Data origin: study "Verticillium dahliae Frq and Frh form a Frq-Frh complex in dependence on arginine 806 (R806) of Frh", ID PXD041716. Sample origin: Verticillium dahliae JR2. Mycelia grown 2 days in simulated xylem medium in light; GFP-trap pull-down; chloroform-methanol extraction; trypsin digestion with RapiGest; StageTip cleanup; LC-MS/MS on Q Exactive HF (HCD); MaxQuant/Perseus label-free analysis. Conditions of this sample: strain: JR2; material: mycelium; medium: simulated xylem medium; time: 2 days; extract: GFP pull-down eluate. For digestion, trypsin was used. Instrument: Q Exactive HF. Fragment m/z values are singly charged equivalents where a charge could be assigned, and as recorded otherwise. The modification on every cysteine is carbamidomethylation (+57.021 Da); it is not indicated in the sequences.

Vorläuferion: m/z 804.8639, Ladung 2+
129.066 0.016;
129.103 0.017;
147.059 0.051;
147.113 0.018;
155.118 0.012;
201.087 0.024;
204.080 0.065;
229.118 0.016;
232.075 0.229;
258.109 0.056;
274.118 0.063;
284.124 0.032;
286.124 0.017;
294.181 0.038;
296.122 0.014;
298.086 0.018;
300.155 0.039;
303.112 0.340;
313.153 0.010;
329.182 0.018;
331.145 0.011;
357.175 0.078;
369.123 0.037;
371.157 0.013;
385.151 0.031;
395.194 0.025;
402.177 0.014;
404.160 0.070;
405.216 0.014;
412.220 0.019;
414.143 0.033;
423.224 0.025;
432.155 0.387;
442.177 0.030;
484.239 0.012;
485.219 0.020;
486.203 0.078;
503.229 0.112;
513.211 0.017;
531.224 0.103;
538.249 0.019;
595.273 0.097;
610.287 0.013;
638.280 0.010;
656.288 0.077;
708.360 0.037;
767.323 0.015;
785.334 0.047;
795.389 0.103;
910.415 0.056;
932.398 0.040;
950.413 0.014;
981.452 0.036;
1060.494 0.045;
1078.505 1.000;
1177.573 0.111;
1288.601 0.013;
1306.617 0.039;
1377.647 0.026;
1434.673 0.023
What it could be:
1) [+43.0058]-MGAEVPADSLGDEFK (highly likely, 85%)
Chemical formula: C68H105N17O26S
Calculated mass: 1607.7137 Da
Backbone bonds with an ion: 14 of 14
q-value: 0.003
Protein: 40S ribosomal protein S6 (BJF96_g298, A0A366NXJ3)
Protein positions: 32-46
Organism: Verticillium dahliae
Order taken from the database: none
Fragment matches: y1 (147.113); y2 (294.181); y3 (423.224); y4 (538.249); y5 (595.273); y6 (708.360); y7 (795.389); y8 (910.415); y9 (981.452); y10 (1078.505); y11 (1177.573); y12 (1306.617); y13 (1377.647); y14 (1434.673); b2 (232.075); b3 (303.112); b4 (432.155); b5 (531.224); y1-H2O (129.103); y3-H2O (405.216); y10-H2O (1060.494); y12-H2O (1288.601); b4-H2O (414.143); b5-H2O (513.211); a1 (147.059); a2 (204.080); a4 (404.160); a5 (503.229); int(GA) (129.066); int(AE) (201.087); int(EV) (229.118); int(GAE) (258.109); int(PAD) (284.124); int(AEV) (300.155); int(GAEV) (357.175); int(PADS) (371.157); int(PADSL) (484.239)